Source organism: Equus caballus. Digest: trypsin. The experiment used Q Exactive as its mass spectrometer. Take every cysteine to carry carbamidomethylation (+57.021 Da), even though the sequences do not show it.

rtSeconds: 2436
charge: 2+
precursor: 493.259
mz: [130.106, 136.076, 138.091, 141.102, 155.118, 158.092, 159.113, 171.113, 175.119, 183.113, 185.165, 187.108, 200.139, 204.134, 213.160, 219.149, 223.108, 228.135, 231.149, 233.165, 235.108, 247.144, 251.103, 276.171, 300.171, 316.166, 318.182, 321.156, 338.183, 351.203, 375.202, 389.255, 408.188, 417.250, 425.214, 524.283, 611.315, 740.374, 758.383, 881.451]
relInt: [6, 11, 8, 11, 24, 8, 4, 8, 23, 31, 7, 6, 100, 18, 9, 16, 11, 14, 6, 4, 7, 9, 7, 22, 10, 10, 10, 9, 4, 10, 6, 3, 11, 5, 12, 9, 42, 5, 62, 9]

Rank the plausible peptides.
NLFSVSYR (confidence 99%)

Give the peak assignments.
136.08 (Y immonium) | 158.09 (y1-NH3+) | 159.11 (int. SV-CO) | 175.12 (y1+) | 187.11 (int. SV) | 200.14 (a2+) | 223.11 (int. SY-CO) | 228.14 (b2+) | 235.11 (int. FS) | 251.10 (int. SY) | 321.16 (y2-NH3+) | 338.18 (y2+) | 375.20 (b3+) | 408.19 (y3-NH3+) | 425.21 (y3+) | 524.28 (y4+) | 611.32 (y5+) | 740.37 (y6-H2O+) | 758.38 (y6+)

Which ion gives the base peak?
The ion a2+ gives the peak at m/z 200.139; it corresponds to the first 2 residues (NL), charge 1+, minus CO.

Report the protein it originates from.
Pregnancy zone protein (LOC100061763, F6REX3), residues 624 to 631.